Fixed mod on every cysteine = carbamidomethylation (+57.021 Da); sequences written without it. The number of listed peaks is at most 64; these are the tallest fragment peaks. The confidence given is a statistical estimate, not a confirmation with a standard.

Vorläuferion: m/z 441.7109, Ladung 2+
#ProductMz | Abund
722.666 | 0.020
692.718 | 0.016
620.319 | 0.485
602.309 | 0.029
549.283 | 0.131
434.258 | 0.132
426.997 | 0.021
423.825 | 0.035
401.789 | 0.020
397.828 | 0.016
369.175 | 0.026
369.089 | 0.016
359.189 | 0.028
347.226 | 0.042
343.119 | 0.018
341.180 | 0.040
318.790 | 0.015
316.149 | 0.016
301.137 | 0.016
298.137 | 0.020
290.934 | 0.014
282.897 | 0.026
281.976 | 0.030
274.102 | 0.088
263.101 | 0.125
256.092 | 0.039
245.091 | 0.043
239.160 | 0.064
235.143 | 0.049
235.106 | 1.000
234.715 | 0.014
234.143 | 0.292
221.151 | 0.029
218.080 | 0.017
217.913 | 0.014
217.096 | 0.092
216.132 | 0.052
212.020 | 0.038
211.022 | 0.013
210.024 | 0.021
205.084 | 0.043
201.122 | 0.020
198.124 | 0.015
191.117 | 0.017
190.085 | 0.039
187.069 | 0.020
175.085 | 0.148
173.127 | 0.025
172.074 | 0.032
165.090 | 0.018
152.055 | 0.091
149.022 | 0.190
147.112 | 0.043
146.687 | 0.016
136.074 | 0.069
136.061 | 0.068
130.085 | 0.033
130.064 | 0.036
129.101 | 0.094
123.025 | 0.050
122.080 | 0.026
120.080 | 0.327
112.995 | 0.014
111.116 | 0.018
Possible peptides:
1. DFADSISK | high, 99%
Modified residues: none | Elemental formula: C38H59N9O15 | Precursor mass error: -6.6 ppm | Bonds covered: 6 of 7 | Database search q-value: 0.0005 | Order not fixed by the main ion series: D1-F2
Assignments: 120.080 [imm F] | 129.101 [y1-H2O+] | 130.085 [y1-NH3+] | 147.112 [y1+] | 173.127 [internal SI-CO] | 187.069 [internal AD] | 201.122 [internal SI] | 216.132 [y2-H2O+] | 234.143 [y2+] | 235.106 [a2+] | 245.091 [b2-H2O+] | 256.092 [internal ADS-H2O] | 263.101 [b2+] | 274.102 [internal ADS] | 298.137 [internal DSI-H2O] | 316.149 [internal DSI] | 347.226 [y3+] | 434.258 [y4+] | 549.283 [y5+] | 602.309 [y6-H2O+] | 620.319 [y6+]

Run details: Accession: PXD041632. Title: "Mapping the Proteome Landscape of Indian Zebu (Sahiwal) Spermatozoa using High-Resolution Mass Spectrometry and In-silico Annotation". Species sampled: Bos taurus. Sample details: strain: Sahiwal; material: spermatozoa. Proteolysis was carried out with trypsin. Note that the instrument was maXis.